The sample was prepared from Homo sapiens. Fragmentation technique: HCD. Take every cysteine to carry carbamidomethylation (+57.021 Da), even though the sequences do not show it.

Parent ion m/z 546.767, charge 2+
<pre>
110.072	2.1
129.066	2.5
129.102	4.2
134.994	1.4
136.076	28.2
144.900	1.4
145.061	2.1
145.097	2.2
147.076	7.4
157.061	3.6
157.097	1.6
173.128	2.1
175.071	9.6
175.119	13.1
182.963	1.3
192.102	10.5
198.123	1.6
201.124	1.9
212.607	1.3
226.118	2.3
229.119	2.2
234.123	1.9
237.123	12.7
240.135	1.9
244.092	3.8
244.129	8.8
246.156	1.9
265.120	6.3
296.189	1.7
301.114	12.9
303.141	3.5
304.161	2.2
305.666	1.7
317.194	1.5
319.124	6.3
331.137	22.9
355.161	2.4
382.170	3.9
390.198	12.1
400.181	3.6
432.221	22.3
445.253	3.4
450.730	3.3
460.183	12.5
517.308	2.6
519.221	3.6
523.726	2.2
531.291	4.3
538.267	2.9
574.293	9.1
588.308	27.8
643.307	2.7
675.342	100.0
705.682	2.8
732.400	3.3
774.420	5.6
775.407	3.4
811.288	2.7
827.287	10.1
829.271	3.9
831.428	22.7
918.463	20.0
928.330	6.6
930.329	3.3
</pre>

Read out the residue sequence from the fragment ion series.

The uncharged mass of the precursor at m/z 546.767 (2+) is 1091.519 Da.

y ladder, read from the C-terminal end, beginning with water plus a proton (19.018):
y1 175.119: +156.101 = R
y2 304.161: +129.042 = E
y 432.221: +128.060 = possibly Q, or A + G (order not shown)
y 531.291: +99.070 = V
y 588.308: +57.017 = G
y 675.342: +87.034 = S
y 831.428: +156.086 = possibly R, or G + V (order not shown)
y 918.463: +87.035 = S
From the final y ion to the full peptide (MH+): 174.06 = perhaps S + S

Starting from a proton (1.007), the b series reads from the N-terminus:
b2 175.071: +174.064 = perhaps S + S
b4 319.124: +144.053 = possibly G + S (order not shown)

From b 319.124, y 831.428 and the neutral mass: 57.02 = G
From b 319.124, y 675.342 and the neutral mass: 99.07 = V

So far the sequence reads [gap 174.064]SGVSGV[gap 128.060]ER, with masses in place of the unread parts.

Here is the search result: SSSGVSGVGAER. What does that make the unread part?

174.064: SS, 174.064 by calculation
128.060: GA, 128.059 by calculation
Its calculated mass is 1091.521 Da, and the precursor gives 1091.519.

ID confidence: 99%
Fragment assignments: 129.066 int GA; 129.102 int GV-CO; 145.061 int SG; 147.076 a2+; 157.061 b2-H2O+; 157.097 int GV; 175.071 b2+; 175.119 y1+; 226.118 int SGV-H2O; 244.092 b3-H2O+; 244.129 int SGV; 301.114 b4-H2O+; 304.161 y2+; 319.124 b4+; 400.181 b5-H2O+; 432.221 y4+; 450.730 y10-H2O++; 531.291 y5+; 588.308 y6+; 643.307 b8-H2O+; 675.342 y7+; 831.428 y9+; 918.463 y10+